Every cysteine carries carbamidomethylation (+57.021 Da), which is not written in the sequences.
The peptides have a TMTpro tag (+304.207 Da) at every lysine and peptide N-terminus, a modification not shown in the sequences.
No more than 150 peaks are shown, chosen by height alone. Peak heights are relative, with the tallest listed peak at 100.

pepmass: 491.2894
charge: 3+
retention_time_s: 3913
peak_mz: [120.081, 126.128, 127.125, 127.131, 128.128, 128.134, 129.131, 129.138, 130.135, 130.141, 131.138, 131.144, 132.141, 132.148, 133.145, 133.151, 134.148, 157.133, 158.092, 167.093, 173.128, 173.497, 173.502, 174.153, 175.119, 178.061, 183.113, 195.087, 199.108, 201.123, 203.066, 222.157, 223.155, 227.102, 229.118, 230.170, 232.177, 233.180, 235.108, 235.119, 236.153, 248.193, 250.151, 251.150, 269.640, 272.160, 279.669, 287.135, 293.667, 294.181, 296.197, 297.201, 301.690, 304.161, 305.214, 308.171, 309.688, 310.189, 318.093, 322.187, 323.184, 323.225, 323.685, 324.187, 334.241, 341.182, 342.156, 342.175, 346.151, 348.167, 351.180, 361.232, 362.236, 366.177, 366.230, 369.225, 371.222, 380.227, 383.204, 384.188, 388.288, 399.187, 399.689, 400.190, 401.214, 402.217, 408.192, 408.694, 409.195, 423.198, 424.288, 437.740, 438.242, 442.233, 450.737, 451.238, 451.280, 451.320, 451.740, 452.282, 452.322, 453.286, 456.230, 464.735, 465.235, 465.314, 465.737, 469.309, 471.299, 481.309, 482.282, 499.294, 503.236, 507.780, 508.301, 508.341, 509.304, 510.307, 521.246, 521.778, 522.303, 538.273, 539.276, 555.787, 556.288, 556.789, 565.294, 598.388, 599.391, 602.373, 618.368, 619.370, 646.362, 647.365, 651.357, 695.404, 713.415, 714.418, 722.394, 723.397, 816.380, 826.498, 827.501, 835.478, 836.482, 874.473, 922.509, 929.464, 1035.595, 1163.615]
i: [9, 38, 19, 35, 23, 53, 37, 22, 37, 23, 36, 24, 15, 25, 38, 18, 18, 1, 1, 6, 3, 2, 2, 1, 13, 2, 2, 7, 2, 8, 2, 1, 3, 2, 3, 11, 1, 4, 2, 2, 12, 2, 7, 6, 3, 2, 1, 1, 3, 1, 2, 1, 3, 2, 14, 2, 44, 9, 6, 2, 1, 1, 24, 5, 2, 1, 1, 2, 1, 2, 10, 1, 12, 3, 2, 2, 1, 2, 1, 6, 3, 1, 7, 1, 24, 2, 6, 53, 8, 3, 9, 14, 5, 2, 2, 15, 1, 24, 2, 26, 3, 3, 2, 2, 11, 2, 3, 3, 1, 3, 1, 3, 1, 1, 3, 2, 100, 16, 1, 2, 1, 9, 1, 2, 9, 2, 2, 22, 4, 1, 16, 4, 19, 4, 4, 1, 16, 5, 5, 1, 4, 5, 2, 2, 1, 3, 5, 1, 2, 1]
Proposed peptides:
* FGHLDFK: 0.99
Monoisotopic mass: 1470.8480 Da
Error: -1.1 ppm
Stretches of unproven order: none
Peak labels: 120.08: immonium F; 126.13: reporter; 127.13: reporter; 127.13: reporter; 128.13: reporter; 128.13: reporter; 129.13: reporter; 129.14: reporter; 130.14: reporter; 130.14: reporter; 131.14: reporter; 131.14: reporter; 132.14: reporter; 132.15: reporter; 133.15: reporter; 133.15: reporter; 134.15: reporter; 167.09: int GH-CO; 195.09: int GH; 201.12: int LD-CO; 223.16: int HL-CO; 229.12: int LD; 251.15: int HL; 305.21: tag ion; 308.17: int GHL; 323.69: b3^2; 324.19: b3^2 13C; 366.18: int HLD; 371.22: b4-H2O^2; 380.23: b4^2; 423.20: int GHLD; 424.29: a1; 437.74: b5^2; 438.24: b5^2 13C; 451.32: y1; 452.28: b1; 452.32: y1 13C; 453.29: b1 13C; 481.31: a2; 482.28: y5^2; 509.30: b2; 510.31: b2 13C; 598.39: y2; 599.39: y2 13C; 618.37: a3; 619.37: a3 13C; 646.36: b3; 647.37: b3 13C; 695.40: y3-H2O; 713.42: y3; 714.42: y3 13C; 826.50: y4; 827.50: y4 13C; 874.47: b5

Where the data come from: The sample analysed here came from Rattus norvegicus. Recorded for this sample: material: whole brain. Protease: trypsin. MS/MS on Orbitrap Fusion, fragmentation by HCD.